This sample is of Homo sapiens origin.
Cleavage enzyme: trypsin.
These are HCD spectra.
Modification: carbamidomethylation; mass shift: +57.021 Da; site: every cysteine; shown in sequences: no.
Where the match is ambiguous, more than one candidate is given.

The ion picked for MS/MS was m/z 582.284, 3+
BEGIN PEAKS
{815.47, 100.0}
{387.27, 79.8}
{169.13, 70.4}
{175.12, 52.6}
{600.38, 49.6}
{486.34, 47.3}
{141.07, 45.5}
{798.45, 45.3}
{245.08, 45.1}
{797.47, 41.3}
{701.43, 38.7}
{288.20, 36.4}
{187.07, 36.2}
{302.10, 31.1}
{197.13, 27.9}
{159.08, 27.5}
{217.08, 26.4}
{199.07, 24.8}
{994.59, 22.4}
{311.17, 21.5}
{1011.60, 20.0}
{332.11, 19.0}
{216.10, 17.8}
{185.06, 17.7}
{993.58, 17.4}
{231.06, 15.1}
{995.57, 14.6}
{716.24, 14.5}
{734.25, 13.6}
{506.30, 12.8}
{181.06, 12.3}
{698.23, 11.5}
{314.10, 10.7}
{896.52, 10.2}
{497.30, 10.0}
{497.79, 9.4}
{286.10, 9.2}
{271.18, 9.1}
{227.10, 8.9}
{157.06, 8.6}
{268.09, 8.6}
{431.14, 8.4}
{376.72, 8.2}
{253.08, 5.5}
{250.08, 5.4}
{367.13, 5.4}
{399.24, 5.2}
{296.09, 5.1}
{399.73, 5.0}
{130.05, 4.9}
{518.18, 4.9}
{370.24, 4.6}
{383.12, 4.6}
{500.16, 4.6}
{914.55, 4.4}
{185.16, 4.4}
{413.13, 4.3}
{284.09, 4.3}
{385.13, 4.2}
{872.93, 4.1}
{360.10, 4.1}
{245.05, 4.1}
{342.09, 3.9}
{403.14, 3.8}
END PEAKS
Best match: ADDESSEPVNTNVVLR, 99%
Formula: C71H117N21O30 | Intensity explained: 84% | Bond coverage: 13 of 15 | Protein's organism: Homo sapiens | Neutral mass: 1743.830 Da | Order taken from the database: A1-D2, S6-E7
Peak annotations: {"a2": 159.08, "int PV-CO": 169.13, "y1": 175.12, "b2": 187.07, "int PV": 197.13, "int ES-H2O": 199.07, "int NT": 216.10, "int ES": 217.08, "int EP": 227.10, "int DD": 231.06, "int DE": 245.08, "y2-NH3": 271.18, "b3-H2O": 284.09, "y2": 288.20, "b3": 302.10, "int PVN": 311.17, "int DES-H2O": 314.10, "int DES": 332.11, "int DDE-H2O": 342.09, "int DDE": 360.10, "y3-NH3": 370.24, "y3": 387.27, "y7-H2O++": 399.24, "y7-NH3++": 399.73, "a4": 403.14, "b4-H2O": 413.13, "b4": 431.14, "y4": 486.34, "y9-H2O++": 497.30, "y9-NH3++": 497.79, "b5-H2O": 500.16, "y9++": 506.30, "b5": 518.18, "y5": 600.38, "y6": 701.43, "b7-H2O": 716.24, "b7": 734.25, "y7-H2O": 797.47, "y7-NH3": 798.45, "y7": 815.47, "y8-H2O": 896.52, "y8": 914.55, "y9-H2O": 993.58, "y9": 1011.60}